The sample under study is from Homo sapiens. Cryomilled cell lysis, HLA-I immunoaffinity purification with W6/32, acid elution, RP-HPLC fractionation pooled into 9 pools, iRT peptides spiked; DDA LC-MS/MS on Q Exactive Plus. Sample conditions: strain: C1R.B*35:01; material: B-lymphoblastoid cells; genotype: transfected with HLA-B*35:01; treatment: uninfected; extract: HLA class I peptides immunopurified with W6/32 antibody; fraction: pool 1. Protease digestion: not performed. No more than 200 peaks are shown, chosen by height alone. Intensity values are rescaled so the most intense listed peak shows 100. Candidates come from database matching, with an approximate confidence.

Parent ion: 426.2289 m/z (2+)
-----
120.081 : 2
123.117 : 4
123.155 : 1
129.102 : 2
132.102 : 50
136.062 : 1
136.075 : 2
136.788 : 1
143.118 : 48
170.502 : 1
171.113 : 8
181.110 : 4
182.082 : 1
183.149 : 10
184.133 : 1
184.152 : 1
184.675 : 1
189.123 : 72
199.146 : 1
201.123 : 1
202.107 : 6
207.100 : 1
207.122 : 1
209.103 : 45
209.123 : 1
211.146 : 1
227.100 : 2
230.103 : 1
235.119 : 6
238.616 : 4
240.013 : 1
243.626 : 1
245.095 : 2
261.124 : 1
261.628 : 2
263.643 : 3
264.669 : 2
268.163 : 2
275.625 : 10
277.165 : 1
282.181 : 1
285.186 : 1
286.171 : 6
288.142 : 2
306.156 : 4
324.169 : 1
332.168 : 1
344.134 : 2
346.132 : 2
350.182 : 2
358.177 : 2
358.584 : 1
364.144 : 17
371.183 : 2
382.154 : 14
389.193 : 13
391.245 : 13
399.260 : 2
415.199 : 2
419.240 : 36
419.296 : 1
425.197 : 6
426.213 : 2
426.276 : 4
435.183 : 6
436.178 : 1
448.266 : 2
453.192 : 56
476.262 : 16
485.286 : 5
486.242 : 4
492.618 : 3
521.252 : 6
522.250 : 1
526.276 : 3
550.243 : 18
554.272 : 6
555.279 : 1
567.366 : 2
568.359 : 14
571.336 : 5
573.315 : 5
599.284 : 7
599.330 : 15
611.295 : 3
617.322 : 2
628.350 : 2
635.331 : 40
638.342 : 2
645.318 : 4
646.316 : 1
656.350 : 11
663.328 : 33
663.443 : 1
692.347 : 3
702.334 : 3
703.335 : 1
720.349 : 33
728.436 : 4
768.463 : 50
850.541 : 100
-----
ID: M(ox)PHAPIGL
Probability: 99%
Modifications: oxidation on M1
Molecular formula: C38H62N10O10S
Calculated monoisotopic mass: 850.4371 Da
Explained intensity: 52%
Protein match: Dual specificity protein phosphatase 14 (DUSP14, O95147)
Protein's organism: Homo sapiens
Residues the ladder does not order: M1-P2
Peak annotations: 132.10 = y1 | 171.11 = y2-18 | 189.12 = y2 | 227.10 = b4^2 | 245.10 = b2 | 268.16 = internal PIG | 275.63 = b5^2 | 282.18 = internal API | 306.16 = internal PHA | 332.17 = b6^2 | 364.14 = b3-18 | 382.15 = b3 | 389.19 = b4-64 | 399.26 = y4 | 419.24 = internal HAPI | 425.20 = a4 | 435.18 = b4-18 | 453.19 = b4 | 486.24 = b5-64 | 522.25 = a5 | 550.24 = b5 | 573.32 = internal PHAPIG | 599.33 = b6-64 | 635.33 = a6 | 645.32 = b6-18 | 646.32 = b6-18 M+1 | 656.35 = b7-64 | 663.33 = b6 | 702.33 = b7-18 | 703.34 = b7-18 M+1 | 720.35 = b7